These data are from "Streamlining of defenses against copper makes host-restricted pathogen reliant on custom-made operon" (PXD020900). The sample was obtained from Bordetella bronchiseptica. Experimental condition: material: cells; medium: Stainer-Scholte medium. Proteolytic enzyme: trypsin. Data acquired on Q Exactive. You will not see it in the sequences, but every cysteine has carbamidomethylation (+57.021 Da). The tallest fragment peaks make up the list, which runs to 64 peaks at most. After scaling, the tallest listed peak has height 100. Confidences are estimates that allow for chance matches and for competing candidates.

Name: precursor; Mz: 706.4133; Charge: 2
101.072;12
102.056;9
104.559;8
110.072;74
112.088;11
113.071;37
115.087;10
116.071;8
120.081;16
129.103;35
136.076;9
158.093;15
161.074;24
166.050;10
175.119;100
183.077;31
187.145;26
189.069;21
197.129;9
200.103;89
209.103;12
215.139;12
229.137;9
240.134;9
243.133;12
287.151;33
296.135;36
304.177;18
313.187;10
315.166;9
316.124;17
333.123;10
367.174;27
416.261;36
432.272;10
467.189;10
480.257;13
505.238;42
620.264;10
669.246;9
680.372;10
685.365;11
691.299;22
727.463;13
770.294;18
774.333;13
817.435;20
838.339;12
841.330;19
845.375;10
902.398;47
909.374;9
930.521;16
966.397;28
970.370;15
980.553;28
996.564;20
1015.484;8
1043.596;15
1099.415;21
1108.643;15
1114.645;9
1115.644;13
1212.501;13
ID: FRKPVVPGDQLR (high)
Chemical formula: C64H106N20O16 | Calculated mass: 1410.8096 Da | Error: +1.8 ppm | Matched intensity: 26% | Source protein: 3-hydroxyacyl-[acyl-carrier-protein] dehydratase FabZ (fabZ, Q7WJ83) | Location: 100-111 | Taxon: Bordetella bronchiseptica | Observed mass: 1410.812 Da | Order not shown by the fragments: F1-R2, P4-V6, P7-D9, Q10-L11
Fragment assignments: immonium Q = 101.072, immonium R-NH3 = 112.088, immonium F = 120.081, y1-NH3 = 158.093, y1 = 175.119, b2-NH3 = 287.151, b2 = 304.177, y3 = 416.261, b3 = 432.272, y6 = 685.365, b6 = 727.463, y9 = 980.553, b9 = 996.564, y10 = 1108.643
Apparently also in the isolation window: TGHALLHTLYQR, charge 2, m/z 705.39; its peaks: b3 = 296.135, b4 = 367.174, b5 = 480.257, y5 = 680.372, y6 = 817.435, y7 = 930.521, y8 = 1043.596, y9 = 1114.645